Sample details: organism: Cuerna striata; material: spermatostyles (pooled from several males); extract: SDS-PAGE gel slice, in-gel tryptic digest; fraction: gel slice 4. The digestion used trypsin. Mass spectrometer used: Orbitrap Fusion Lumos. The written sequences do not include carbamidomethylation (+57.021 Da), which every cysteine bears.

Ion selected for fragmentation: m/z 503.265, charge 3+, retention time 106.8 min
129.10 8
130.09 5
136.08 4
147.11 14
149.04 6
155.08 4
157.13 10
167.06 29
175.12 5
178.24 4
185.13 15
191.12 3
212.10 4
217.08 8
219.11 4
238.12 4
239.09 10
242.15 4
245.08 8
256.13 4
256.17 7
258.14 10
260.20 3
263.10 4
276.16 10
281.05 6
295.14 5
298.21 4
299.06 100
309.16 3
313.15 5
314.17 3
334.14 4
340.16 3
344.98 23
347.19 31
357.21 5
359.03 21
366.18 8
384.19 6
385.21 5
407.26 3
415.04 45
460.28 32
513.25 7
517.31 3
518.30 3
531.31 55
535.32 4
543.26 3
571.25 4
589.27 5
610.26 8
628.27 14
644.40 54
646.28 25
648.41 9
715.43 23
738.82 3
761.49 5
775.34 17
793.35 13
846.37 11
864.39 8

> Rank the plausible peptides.
- GPGTAFDFALALAEK	99%

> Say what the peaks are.
y1-H2O at 129.10, y1-NH3 at 130.09, y1 at 147.11, b2 at 155.08, internal AL-CO at 157.13, internal AL at 185.13, internal AF-CO at 191.12, b3 at 212.10, internal AF at 219.11, internal PGT-H2O at 238.12, internal PGT at 256.13, internal ALA at 256.17, y2-H2O at 258.14, internal FD at 263.10, y2 at 276.16, b4-H2O at 295.14, internal LAL at 298.21, b4 at 313.15, internal LAE at 314.17, internal AFD at 334.14, y3 at 347.19, b5-H2O at 366.18, b5 at 384.19, internal ALAE at 385.21, y4 at 460.28, b6-H2O at 513.25, y5 at 531.31, internal PGTAFD at 589.27, b7-H2O at 628.27, y6 at 644.40, b7 at 646.28, y7 at 715.43, b8-H2O at 775.34, b8 at 793.35, b9-H2O at 846.37, b9 at 864.39

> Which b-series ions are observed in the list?
b2, b3, b4, b5, b7, b8 and b9.